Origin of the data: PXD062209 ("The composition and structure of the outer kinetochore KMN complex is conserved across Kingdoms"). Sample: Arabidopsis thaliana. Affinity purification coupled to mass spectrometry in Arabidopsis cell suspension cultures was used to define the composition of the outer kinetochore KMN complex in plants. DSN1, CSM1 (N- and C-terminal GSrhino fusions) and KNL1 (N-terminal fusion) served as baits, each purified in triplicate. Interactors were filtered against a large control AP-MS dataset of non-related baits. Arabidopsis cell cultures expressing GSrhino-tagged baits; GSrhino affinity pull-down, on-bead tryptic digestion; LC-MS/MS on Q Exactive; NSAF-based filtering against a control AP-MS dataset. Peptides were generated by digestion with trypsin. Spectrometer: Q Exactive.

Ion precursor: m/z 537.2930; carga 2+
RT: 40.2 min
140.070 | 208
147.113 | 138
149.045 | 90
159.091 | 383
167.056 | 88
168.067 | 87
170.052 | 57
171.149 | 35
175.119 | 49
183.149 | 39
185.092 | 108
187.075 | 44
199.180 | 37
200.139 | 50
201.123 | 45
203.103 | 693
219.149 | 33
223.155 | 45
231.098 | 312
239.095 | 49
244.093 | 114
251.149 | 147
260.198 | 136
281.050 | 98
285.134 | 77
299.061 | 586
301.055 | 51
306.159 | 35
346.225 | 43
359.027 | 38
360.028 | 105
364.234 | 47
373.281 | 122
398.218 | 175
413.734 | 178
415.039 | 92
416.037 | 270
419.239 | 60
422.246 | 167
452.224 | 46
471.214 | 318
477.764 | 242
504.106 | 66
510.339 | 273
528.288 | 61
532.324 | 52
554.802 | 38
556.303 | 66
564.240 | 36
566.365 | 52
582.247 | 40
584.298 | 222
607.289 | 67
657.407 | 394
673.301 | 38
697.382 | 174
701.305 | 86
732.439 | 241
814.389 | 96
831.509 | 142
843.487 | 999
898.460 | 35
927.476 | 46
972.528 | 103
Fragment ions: y1 147.113; y2 260.198; y3 373.281; y4 510.339; y5 657.407; y6 843.487; y6²⁺ 422.246; y7 972.528; b2 231.098; b4 564.240; b5 701.305; b6 814.389; b7 927.476; y6-NH3²⁺ 413.734; y7-H2O²⁺ 477.764; a2 203.103; p-H2O²⁺ 528.288; int(HL-CO) 223.155; int(HL) 251.149; int(FH) 285.134; int(HLL) 364.234; int(FHL) 398.218; int(WFH) 471.214; int(WFHL) 584.298; imm. W 159.091
Ranking:
#1 TEWFHLLK (very high)
Mods: none
Chemical formula: C53H76N12O12
Precursor mass error: +0.8 ppm
Backbone bonds with an ion: 7 of 7
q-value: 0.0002